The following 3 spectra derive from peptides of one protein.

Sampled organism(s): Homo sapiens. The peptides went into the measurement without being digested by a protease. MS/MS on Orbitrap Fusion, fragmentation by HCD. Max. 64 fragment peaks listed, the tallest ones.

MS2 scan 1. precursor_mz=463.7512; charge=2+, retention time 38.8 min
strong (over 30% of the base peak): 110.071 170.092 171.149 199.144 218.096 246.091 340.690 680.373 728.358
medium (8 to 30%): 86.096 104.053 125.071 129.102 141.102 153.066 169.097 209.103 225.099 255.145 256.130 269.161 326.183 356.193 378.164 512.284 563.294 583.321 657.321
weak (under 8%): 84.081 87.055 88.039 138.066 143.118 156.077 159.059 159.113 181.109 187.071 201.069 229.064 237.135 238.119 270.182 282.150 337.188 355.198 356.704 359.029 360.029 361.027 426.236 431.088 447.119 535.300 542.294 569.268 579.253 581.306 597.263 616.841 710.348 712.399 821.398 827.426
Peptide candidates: {"VVADSVSHI": "high"}
Ions assigned: 728.358 y7 | 171.149 a2 | 110.071 H immonium | 199.144 b2 | 269.161 y2 | 356.193 y3 | 86.096 L/I immonium | 657.321 y6 | 827.426 y8 | 542.294 y5 | 88.039 D immonium | 710.348 y7-H2O | 270.182 b3
Looks chimeric with: NMPASVAHV (2+), giving 246.091 b2 | 255.145 y2 | 326.183 y3 | 512.284 y5 | 583.321 y6 | 680.373 y7

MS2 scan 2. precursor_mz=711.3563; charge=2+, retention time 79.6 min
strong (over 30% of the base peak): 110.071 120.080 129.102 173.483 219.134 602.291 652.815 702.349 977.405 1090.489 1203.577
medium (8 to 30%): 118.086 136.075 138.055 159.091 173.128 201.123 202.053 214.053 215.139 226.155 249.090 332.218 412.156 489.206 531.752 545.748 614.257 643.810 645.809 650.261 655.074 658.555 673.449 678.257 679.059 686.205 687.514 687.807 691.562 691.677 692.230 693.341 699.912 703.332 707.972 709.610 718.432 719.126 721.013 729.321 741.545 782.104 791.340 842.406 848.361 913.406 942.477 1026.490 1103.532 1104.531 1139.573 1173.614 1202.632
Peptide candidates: {"TM(ox)YEHLGELLTV": "high"}
Ions assigned: 219.134 y2 | 1090.489 b9 | 1203.577 b10 | 652.815 b11²⁺ | 977.405 b8 | 702.349 parent-H2O²⁺ | 602.291 b10²⁺ | 110.071 H immonium | 545.748 b9²⁺ | 489.206 b8²⁺ | 1026.490 b9-CH4SO | 678.257 b5 | 643.810 b11-H2O²⁺ | 791.340 b6 | 201.123 y2-H2O | 913.406 b8-CH4SO | 136.075 Y immonium | 332.218 y3 | 249.090 b2 | 215.139 int LT | 614.257 b5-CH4SO | 118.086 y1 | 412.156 b3 | 848.361 b7 | 650.261 a5 | 1139.573 b10-CH4SO | 1173.614 y10

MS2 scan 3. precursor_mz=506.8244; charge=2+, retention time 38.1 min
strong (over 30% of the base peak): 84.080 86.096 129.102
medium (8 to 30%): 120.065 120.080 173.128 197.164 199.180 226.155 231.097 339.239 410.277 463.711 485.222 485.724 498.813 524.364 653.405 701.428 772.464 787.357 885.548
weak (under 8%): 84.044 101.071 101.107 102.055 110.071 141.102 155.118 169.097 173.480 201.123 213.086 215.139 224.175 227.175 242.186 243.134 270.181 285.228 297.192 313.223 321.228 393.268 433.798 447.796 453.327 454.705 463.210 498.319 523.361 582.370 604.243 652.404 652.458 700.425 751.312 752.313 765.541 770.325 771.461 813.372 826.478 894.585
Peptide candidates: {"KIAPKIIET": "high"}
Ions assigned: 84.080 K-NH3 immonium | 86.096 L/I immonium | 231.097 y2-H2O | 120.065 y1 | 410.277 b4 | 339.239 int PKI | 297.192 int APK | 101.107 a1 | 771.461 y7 | 700.425 y6 | 102.055 y1-H2O | 242.186 b2 | 224.175 b2-H2O | 313.223 b3 | 84.044 E-H2O immonium | 285.228 a3

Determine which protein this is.
WASH complex subunit 4 (WASHC4, Q2M389).

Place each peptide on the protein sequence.
KIAPKIIET (173-181), TMYEHLGELLTV (188-199), VVADSVSHI (496-504).

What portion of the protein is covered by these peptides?
covered=30; length=1173 residues; coverage=3%